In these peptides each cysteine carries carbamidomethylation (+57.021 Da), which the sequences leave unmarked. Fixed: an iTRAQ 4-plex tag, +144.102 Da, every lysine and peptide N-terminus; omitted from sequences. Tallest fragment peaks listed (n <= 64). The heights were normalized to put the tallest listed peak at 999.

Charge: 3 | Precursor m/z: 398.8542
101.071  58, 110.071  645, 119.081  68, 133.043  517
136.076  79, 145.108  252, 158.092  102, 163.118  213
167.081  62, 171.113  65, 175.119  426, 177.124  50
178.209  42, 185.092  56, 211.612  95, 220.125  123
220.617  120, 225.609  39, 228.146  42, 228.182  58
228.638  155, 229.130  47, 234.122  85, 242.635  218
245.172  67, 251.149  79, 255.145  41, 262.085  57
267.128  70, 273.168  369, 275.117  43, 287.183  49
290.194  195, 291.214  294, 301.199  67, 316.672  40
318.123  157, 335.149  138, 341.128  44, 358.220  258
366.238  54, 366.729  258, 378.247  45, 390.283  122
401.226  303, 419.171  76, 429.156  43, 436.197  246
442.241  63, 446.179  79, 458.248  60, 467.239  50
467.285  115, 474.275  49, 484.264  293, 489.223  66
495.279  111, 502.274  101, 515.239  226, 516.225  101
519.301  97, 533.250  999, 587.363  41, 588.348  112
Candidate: QQTCPTCR
Match confidence: 99%
Other candidates: nothing close
Formula: C43[13C]3H79N16[15N]O16S2
Error: +0.4 ppm
Bond coverage: 7 of 7
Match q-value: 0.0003
From protein: E3 ubiquitin-protein ligase synoviolin (Syvn1, Q9DBY1)
Residues: 323-330
Taxon: Mus musculus
Annotated peaks:
533.250  y4
133.043  immonium C(cam)
175.119  y1
273.168  b1
401.226  b2
484.264  b3-H2O
145.108  cleaved tag
436.197  y3
515.239  y4-H2O
318.123  y2-NH3
335.149  y2
158.092  y1-NH3
516.225  y4-NH3
502.274  b3
419.171  y3-NH3
267.128  y4++
245.172  a1
101.071  immonium Q
262.085  internal TC
474.275  a3

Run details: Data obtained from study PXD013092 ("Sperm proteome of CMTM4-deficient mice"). The sample originates from Mus musculus. The sample: material: sperm; itraq mix: Cmtm4 knockout and wild type. Digestion was done with trypsin. Instrument of acquisition: Q Exactive.